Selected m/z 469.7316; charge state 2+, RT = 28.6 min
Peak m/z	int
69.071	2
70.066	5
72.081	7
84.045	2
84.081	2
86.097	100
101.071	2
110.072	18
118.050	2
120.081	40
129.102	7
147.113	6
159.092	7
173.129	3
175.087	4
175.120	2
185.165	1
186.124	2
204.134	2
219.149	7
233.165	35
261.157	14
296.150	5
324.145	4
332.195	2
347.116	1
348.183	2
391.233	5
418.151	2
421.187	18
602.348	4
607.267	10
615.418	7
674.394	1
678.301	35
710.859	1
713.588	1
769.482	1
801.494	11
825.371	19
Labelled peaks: y1 +K = 147.113 | y2 +G = 204.134 | y4 +C(+57.02)G = 421.187 | y5 +W = 607.267 | y7 +FA = 825.371 | b2 +IF = 261.157 | b3 +A = 332.195 | b5 +WC(+57.02) = 678.301 | y1-H2O = 129.102 | y2-H2O = 186.124 | a2 = 233.165 | internal WC(+57.02) = 347.116 | internal AWC(+57.02) = 418.151 | immonium K-NH3 = 84.081 | immonium L/I = 86.097 | immonium F = 120.081 | immonium W = 159.092
Candidate: IFAWC(+57.02)GGK 99%
PTMs: carbamidomethylation on C5; Elemental formula: C44H63N11O10S; Monoisotopic mass: 937.4480 Da; Explained intensity: 76%; Cleavages seen: 7 of 7; Taxon: Homo sapiens; Stretches of unproven order: none

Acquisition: The biological material was derived from Homo sapiens. MS/MS fragmentation: HCD.